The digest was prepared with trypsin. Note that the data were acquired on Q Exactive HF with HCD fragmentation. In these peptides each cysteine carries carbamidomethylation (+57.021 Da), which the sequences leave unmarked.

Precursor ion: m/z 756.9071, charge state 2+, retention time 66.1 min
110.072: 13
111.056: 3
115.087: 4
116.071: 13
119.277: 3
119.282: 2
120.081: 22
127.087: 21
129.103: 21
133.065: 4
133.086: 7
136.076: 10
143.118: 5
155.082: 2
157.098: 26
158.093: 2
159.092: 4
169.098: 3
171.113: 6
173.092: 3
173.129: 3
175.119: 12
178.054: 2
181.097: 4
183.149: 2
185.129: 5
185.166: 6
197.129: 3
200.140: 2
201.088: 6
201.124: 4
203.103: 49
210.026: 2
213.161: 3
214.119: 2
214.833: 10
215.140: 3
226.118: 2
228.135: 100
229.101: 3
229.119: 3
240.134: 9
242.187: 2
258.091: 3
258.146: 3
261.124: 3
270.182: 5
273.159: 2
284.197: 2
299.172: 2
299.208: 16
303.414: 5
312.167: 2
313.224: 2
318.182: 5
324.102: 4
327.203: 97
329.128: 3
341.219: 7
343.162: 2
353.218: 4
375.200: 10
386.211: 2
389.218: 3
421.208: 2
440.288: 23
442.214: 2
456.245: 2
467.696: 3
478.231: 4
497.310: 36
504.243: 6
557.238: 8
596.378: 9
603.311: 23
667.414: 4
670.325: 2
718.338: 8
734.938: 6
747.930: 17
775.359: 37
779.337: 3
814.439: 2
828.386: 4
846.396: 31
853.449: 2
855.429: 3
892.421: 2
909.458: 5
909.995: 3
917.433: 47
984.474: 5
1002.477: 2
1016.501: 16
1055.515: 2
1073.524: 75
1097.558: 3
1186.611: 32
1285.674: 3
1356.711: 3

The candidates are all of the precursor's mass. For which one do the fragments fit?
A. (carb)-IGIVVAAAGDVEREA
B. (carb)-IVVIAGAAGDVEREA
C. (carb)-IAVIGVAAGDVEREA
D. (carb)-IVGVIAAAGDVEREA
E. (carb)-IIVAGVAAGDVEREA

(carb)-IAVIGVAAGDVEREA, listed as C.

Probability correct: 0.90
Matched peaks:
  129.103 a1+
  143.118 internal AV-CO
  157.098 b1+
  171.113 internal AV
  185.166 internal VI-CO
  200.140 a2+
  201.088 y2-H2O+
  201.124 internal VE-CO
  213.161 internal VI
  228.135 b2+
  229.119 internal VE
  270.182 internal VIG
  284.197 internal AVI
  299.172 internal GVAA
  299.208 a3+
  327.203 b3+
  341.219 internal AVIG
  343.162 internal AGDV
  375.200 y3+
  440.288 b4+
  497.310 b5+
  504.243 y4+
  596.378 b6+
  603.311 y5+
  667.414 b7+
  718.338 y6+
  775.359 y7+
  828.386 y8-H2O+
  846.396 y8+
  917.433 y9+
  1016.501 y10+
  1055.515 y11-H2O+
  1073.524 y11+
  1186.611 y12+
  1285.674 y13+
  1356.711 y14+